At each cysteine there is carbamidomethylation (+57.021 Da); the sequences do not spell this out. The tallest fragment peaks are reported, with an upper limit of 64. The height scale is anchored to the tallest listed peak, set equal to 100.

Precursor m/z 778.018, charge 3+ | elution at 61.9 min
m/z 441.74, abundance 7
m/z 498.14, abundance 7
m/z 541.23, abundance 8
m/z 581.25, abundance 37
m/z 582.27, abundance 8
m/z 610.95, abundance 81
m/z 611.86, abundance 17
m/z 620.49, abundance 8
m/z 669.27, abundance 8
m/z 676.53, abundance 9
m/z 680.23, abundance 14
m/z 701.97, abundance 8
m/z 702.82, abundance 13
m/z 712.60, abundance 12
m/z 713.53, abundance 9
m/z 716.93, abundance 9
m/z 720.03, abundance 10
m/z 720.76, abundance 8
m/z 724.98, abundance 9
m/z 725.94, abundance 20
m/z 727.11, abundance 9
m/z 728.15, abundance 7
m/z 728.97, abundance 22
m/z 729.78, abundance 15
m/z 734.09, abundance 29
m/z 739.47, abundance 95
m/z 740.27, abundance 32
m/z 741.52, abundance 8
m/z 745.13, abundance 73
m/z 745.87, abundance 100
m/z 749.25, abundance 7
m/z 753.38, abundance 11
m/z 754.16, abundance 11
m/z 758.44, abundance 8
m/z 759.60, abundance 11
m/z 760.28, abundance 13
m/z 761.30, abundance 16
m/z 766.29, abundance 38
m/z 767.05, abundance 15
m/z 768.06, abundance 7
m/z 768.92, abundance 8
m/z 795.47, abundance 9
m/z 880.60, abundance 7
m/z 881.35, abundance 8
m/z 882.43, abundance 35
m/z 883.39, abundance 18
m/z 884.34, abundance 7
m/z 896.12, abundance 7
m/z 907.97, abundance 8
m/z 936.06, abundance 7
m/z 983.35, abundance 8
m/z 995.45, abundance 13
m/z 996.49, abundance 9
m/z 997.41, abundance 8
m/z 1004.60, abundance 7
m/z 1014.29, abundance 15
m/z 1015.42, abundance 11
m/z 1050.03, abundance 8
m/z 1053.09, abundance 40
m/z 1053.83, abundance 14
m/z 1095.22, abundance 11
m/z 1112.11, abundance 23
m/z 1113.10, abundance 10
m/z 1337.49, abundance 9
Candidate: LNSQES[Phospho]DEEPQISDVPHISK
Estimated probability: 65%
Lower-ranked matches: LNS[Phospho]QESDEEPQISDVPHISK, 35%
Protein's organism: Mus musculus
Measured neutral mass: 2331.032 Da
Ions assigned (best match):
ion	m/z
y(8)^2	441.74
y(9)^2	498.14
y(5)	581.25
y(5) isotope	582.27
y(11)^2	610.95
b(11)-H3PO4^2	620.49
b(11)^2	669.27
y(6)	680.23
b(12)-H2O^2	716.93
b(12)^2	725.94
y(13)^2 or b(6)	739.47
p-H3PO4^3	745.13
b(13)-H2O^2	760.28
y(7)	795.47
y(15)^2	881.35
y(8)	882.43
y(8) isotope	883.39
b(8)	983.35
y(9)	995.45
y(9) isotope	996.49
b(9)-H3PO4	1014.29
b(9)-H3PO4 isotope	1015.42
b(18)^2	1050.03
y(18)^2	1053.09
b(9)-NH3	1095.22
b(9)	1112.11
b(9) isotope	1113.10
b(11)	1337.49

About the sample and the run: The sample comes from Mus musculus. Cleavage enzyme: trypsin. Fragmentation was carried out by CID, with LTQ Orbitrap Elite as the instrument. Fragment m/z values are accurate only to about 0.5.